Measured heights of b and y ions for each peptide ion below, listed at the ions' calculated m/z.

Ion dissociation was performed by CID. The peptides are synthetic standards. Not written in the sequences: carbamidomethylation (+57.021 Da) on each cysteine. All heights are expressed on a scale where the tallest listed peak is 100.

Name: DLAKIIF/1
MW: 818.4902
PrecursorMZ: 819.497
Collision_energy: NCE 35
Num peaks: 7
300.155 7 b3
428.250 24 b4
520.349 5 y4
541.334 80 b5
591.386 5 y5
654.419 100 b6
704.471 5 y6

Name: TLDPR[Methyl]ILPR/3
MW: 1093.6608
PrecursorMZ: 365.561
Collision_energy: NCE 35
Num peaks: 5
215.139 5 b2
330.166 25 b3
383.258 100 y6^2
440.772 18 y7^2
497.314 2 y8^2

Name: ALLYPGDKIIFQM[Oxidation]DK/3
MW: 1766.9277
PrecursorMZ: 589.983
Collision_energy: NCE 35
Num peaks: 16
185.128 4 b2
298.213 7 b3
342.655 2 y5^2
399.197 3 y6^2
409.175 1 y3
461.276 6 b4
486.282 3 b9^2
537.234 2 y4
542.824 4 b10^2
654.337 28 y11^2
684.302 11 y5
735.869 19 y12^2
792.411 100 y13^2
797.386 4 y6
858.472 2 b8
971.556 6 b9

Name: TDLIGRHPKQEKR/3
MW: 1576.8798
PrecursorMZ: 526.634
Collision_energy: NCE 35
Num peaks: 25
175.119 14 y1
217.082 7 b2
303.214 46 y2
330.166 14 b3
344.709 8 y5^2
393.235 97 y6^2
397.219 8 b7^2
432.257 3 y3
443.250 3 b4
445.746 3 b8^2
461.764 7 y7^2
500.271 7 b5
509.793 14 b9^2
560.315 31 y4
568.326 83 y9^2
573.823 3 b10^2
624.868 46 y10^2
638.344 100 b11^2
656.373 7 b6
681.410 66 y11^2
688.410 7 y5
702.391 29 b12^2
738.923 12 y12^2
785.463 8 y6
793.432 51 b7